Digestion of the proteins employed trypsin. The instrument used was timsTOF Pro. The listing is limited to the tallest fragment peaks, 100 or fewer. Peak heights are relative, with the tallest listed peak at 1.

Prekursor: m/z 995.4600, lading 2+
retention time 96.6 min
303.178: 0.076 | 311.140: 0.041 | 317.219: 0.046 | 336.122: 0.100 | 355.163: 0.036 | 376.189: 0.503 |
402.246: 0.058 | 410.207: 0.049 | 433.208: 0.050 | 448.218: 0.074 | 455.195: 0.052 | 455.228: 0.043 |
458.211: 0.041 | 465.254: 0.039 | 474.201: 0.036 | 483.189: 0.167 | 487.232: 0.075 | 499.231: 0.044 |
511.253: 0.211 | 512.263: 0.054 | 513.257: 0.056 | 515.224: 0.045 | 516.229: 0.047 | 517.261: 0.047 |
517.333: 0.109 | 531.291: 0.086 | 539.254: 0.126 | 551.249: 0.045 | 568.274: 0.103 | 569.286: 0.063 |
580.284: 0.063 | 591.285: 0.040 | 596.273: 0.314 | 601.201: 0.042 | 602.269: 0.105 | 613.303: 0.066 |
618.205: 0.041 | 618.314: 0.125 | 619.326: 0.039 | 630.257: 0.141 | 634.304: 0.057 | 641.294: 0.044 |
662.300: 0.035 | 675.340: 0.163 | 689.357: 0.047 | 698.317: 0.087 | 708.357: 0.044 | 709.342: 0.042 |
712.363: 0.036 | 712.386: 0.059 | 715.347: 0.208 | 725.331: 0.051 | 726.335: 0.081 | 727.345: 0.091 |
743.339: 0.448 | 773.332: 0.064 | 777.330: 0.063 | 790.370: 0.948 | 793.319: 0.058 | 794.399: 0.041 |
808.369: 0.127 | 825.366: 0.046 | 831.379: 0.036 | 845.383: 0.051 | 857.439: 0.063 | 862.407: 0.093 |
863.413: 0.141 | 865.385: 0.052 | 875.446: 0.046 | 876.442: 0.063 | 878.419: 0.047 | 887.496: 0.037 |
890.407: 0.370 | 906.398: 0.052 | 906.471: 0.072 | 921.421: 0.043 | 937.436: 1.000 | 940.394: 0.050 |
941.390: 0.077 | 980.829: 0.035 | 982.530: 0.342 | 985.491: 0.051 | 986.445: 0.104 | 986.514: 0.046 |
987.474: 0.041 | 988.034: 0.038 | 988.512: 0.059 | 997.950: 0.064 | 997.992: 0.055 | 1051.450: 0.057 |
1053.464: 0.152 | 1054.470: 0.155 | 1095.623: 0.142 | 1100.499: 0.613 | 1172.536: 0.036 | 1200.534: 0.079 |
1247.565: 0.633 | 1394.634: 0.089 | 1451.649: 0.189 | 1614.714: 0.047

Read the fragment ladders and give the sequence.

Precursor: m/z 995.4600; charge: 2+; neutral mass: 1988.905 Da.

The y-ion series, read from the C-terminus, with a start of 19.018 (water plus a proton):
y2 303.178: +284.160 = maybe Q + R; order not shown
y3 402.246: +99.068 = V
y4 531.291: +129.045 = E
y5 618.314: +87.023 = S
y6 675.340: +57.026 = G
y7 790.370: +115.030 = perhaps D
y8 937.436: +147.066 = F
y9 1100.499: +163.063 = Y
y10 1247.565: +147.066 = F
y11 1394.634: +147.069 = F
y12 1451.649: +57.015 = G
y13 1614.714: +163.065 = Y
Delta mass, final y ion to intact peptide (MH+): 375.20 = a gap that this step does not resolve

Reading from the N-terminal end, the b series starts at a proton (1.007):
b ion 376.189: +375.182 = a gap that this step does not resolve
b ion 539.254: +163.065 = Y
b ion 596.273: +57.019 = G
b ion 743.339: +147.066 = F
b ion 890.407: +147.068 = F
b ion 1053.464: +163.057 = Y
b ion 1200.534: +147.070 = F

Partial sequence: {375.182}YGFFYF{115.030}GSEV{284.160}.

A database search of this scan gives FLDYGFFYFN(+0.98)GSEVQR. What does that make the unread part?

FLD weighs 375.179, for the gap of 375.182.
N(+0.98) weighs 115.027, for the gap of 115.030.
QR weighs 284.160, for the gap of 284.160.
Whole peptide: calculated 1988.894 Da, measured 1988.905.

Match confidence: 99%
What each peak is: y8 (937.436) | y7 (790.370) | y10 (1247.565) | y9 (1100.499) | b3 (376.189) | b6 (743.339) | b7 (890.407) | b5 (596.273) | a4 (511.253) | a6 (715.347) | y12 (1451.649) | int(DYGF) (483.189) | y6 (675.340) | b8+i (1054.470) | b8 (1053.464) | b4 (539.254) | y5 (618.314) | precursor-H2O²⁺ (986.445) | a5 (568.274) | a7 (862.407) | y11 (1394.634) | y4 (531.291) | y12²⁺ (726.335) | b9 (1200.534) | y2 (303.178) | y7-NH3 (773.332) | y3 (402.246) | y14²⁺ (865.385) | b6-H2O (725.331) | y13 (1614.714) | int(YGFF) (515.224) | int(FY) (311.140) | a9 (1172.536)